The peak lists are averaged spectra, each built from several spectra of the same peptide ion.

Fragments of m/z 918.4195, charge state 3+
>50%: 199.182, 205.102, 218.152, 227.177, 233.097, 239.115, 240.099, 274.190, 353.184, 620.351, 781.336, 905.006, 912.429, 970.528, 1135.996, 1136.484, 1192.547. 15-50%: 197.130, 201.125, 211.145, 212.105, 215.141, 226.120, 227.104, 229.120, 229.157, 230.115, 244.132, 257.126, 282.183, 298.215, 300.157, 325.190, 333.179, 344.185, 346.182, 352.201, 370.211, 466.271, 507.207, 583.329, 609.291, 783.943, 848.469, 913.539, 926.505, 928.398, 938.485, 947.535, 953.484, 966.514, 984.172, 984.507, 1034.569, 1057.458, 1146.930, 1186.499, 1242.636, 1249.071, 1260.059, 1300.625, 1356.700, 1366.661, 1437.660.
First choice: QQILTEEQYLDALEEFGDEFDAK + a sodium ion in place of a proton (+21.982 Da) (site open) - 90%
From protein: DNA-directed RNA polymerase subunit beta' (rpoC, P0A8T7)
Peaks accounted for: 201.125 y2-NH3; 218.152 y2; 239.115 b2-H2O; 240.099 b2-NH3; 257.126 b2; 333.179 y3; 344.185 int LTE; 352.201 b3-H2O; 353.184 b3-NH3; 370.211 b3; 466.271 b4-NH3; 609.291 y5; 781.336 y7; 912.429 precursor-H2O^3; 928.398 y8; 1057.458 y9; 1135.996 y19^2; 1136.484 y19^2 iso1; 1186.499 y10; 1192.547 y20^2; 1249.071 y21^2; 1437.660 b12-NH3

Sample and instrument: Organism(s): Escherichia coli. Peptides were fragmented with HCD.